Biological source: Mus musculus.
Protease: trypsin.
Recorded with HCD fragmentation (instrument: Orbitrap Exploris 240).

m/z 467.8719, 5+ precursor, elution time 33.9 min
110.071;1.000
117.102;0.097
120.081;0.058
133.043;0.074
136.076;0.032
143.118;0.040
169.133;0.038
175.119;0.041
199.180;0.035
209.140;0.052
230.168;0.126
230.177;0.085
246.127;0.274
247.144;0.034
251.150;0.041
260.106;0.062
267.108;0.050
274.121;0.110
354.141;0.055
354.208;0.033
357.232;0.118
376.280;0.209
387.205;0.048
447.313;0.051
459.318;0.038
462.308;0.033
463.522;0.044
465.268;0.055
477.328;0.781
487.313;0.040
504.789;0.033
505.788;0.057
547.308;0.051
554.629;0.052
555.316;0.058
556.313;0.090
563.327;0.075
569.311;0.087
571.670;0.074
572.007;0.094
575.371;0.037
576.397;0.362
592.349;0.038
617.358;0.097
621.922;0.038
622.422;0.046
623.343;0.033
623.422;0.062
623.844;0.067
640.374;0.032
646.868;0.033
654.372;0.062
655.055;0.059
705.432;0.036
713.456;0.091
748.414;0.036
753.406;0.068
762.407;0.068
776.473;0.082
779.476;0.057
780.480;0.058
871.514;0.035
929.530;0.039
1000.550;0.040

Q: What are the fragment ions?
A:
| m/z | ion |
|---|---|
| 376.280 | y1 +K[TMT6plex] |
| 477.328 | y2 +T |
| 576.397 | y3 +V |
| 713.456 | y4 +H |
| 357.232 | y4++ |
| 929.530 | y6 +SE |
| 465.268 | y6++ |
| 563.327 | y8++ +PV |
| 571.670 | y11+++ +EK[TMT6plex]T |
| 617.358 | y12+++ +H |
| 655.055 | y13+++ +L |
| 260.106 | b2 +VC[Carbamidomethyl] |
| 623.343 | b5 +LLH |
| 555.316 | b7++ +EK[TMT6plex] |
| 654.372 | b9++ +TP |
| 459.318 | y2-H2O |
| 505.788 | y7-H2O++ |
| 246.127 | internal-C[Carbamidomethyl]L-CO |
| 251.150 | internal-LH |
| 267.108 | internal-HE |
| 274.121 | internal-C[Carbamidomethyl]L |
| 354.141 | internal-SEH |
| 387.205 | internal-C[Carbamidomethyl]LL |
| 487.313 | internal-EK[TMT6plex] |
| 110.071 | imm H |
| 133.043 | imm C(cam) |
| 572.007 | y11+++ 13C |

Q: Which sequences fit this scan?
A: VC[Carbamidomethyl]LLHEK[TMT6plex]TPVSEHVTK[TMT6plex] (99%)

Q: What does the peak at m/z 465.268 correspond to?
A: At m/z 465.268 the ion is y6++, which denotes the last 6 residues (SEHVTK), charge 2+.

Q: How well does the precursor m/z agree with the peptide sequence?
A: The theoretical m/z is 467.8700, which gives an error of +4.1 ppm.